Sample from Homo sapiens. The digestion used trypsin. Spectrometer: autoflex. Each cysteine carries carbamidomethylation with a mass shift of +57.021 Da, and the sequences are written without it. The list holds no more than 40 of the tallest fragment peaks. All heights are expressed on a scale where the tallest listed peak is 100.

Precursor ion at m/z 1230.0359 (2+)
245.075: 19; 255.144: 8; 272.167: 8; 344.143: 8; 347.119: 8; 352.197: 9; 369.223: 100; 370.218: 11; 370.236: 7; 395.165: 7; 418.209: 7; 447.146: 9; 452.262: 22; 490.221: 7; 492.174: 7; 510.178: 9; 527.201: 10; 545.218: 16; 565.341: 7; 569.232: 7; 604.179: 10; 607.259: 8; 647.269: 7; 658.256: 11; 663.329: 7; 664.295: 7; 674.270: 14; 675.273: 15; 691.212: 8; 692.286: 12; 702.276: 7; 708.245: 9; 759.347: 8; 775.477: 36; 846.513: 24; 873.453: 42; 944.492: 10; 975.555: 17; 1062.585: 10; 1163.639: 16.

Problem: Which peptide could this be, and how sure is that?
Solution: EDVSNFDDEFTSEAPILT[+79.9663]PPR, probability 99%

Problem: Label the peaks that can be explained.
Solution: 245.075 = b2 | 255.144 = y2-NH3 | 272.167 = y2 | 344.143 = b3 | 352.197 = y3-NH3 | 369.223 = y3 | 452.262 = y4-H3PO4 | 492.174 = int NFDD | 527.201 = b5-H2O | 545.218 = b5 | 565.341 = y5-H3PO4 | 664.295 = a6 | 674.270 = b6-H2O | 692.286 = b6 | 775.477 = y7-H3PO4 | 846.513 = y8-H3PO4 | 873.453 = y7 | 944.492 = y8 | 975.555 = y9-H3PO4 | 1062.585 = y10-H3PO4 | 1163.639 = y11-H3PO4

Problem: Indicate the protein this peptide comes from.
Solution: Serine/threonine-protein kinase N2 (PKN2, Q16513), residues 941 to 961.

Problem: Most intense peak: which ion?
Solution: m/z: 369.223 | Ion: y3 | Description: the last 3 residues (PPR), charge 1+

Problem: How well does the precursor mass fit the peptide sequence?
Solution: theoretical_mz=1230.0361; error=-0.2 ppm.

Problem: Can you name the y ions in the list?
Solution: y2, y3, y7 and y8.